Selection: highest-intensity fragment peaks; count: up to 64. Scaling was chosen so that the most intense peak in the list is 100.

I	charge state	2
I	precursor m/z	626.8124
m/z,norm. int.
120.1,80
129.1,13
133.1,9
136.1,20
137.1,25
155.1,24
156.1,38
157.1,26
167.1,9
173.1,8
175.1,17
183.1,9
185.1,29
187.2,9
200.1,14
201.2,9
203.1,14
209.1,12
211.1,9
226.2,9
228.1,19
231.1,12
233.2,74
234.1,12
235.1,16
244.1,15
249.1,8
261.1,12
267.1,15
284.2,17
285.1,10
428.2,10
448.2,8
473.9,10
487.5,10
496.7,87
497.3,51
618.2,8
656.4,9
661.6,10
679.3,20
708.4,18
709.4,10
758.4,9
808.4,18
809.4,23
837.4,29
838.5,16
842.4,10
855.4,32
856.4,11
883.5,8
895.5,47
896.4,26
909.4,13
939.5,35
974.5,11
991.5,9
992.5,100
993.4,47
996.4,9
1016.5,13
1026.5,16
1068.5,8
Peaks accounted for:
y1: 156.1
y2: 285.1
y5: 679.3
y6: 808.4
y7: 895.5
y7^2: 448.2
y8: 992.5
y8^2: 496.7
b2: 261.1
y2-H2O: 267.1
y8-H2O: 974.5
a2: 233.2
y7+i: 896.4
y8+i: 993.4
Top candidate: FLPSELR[Label:13C(6)15N(4)]DEH (0.99)
PTMs: a heavy SILAC label on R7
Chemical formula: C49[13C]6H83N11[15N]4O18
Calculated monoisotopic mass: 1251.6123 Da
Neutral mass: 1251.610 Da

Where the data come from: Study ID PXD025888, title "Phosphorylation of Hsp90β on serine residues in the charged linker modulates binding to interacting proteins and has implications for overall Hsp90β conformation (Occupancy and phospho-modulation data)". Organism(s): Homo sapiens. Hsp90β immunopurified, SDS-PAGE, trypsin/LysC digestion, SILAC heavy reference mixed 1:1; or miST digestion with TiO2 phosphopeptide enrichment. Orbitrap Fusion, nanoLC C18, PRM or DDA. The spectra were recorded on Orbitrap Fusion. Fragment masses are of low resolution, good to about 0.5 m/z.